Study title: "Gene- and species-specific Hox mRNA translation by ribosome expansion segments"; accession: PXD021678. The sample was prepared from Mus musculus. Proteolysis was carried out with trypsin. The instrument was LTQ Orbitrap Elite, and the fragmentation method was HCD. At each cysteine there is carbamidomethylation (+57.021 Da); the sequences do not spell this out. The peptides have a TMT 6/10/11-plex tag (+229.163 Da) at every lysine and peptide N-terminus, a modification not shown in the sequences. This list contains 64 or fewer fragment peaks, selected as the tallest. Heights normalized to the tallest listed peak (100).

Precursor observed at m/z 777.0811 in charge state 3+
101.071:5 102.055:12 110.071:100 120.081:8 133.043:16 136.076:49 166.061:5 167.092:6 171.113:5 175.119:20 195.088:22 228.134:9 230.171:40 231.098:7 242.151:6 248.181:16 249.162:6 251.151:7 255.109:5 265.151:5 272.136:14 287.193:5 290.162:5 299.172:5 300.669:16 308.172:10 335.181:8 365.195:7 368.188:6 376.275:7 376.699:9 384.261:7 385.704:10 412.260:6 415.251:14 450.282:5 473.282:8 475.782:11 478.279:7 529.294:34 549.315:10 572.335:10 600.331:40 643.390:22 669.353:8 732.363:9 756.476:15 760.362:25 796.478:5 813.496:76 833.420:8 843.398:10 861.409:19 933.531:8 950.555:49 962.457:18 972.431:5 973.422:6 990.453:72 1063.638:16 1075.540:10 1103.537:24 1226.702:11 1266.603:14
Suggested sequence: GQNACTEIYIHGLGLAINR (99%)
PTMs: only the fixed ones | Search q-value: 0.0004 | Source protein: Ribonuclease P protein subunit p20 (Pop7, Q9DCH2) | Location: 62-80 | Measured neutral mass: 2328.221 Da
Fragment matches:
* 101.071 = imm Q
* 102.055 = imm E
* 110.071 = imm H
* 133.043 = imm C(cam)
* 136.076 = imm Y
* 167.092 = int(HG-CO)
* 171.113 = int(GL)
* 175.119 = y1
* 195.088 = int(HG)
* 228.134 = int(IN)
* 230.171 = intact tag
* 231.098 = int(TE)
* 242.151 = int(GLA)
* 251.151 = int(IH)
* 272.136 = y2-NH3
* 287.193 = b1
* 299.172 = int(AIN)
* 308.172 = int(IHG)
* 365.195 = int(HGLG)
* 415.251 = b2
* 473.282 = y4
* 475.782 = y9(2+)
* 529.294 = b3
* 572.335 = a4
* 600.331 = b4
* 643.390 = y6
* 732.363 = a5
* 756.476 = y7
* 760.362 = b5
* 813.496 = y8
* 833.420 = a6
* 843.398 = b6-H2O
* 861.409 = b6
* 933.531 = y9-NH3
* 950.555 = y9
* 962.457 = a7
* 973.422 = b7-NH3
* 990.453 = b7
* 1063.638 = y10
* 1075.540 = a8
* 1103.537 = b8
* 1226.702 = y11
* 1266.603 = b9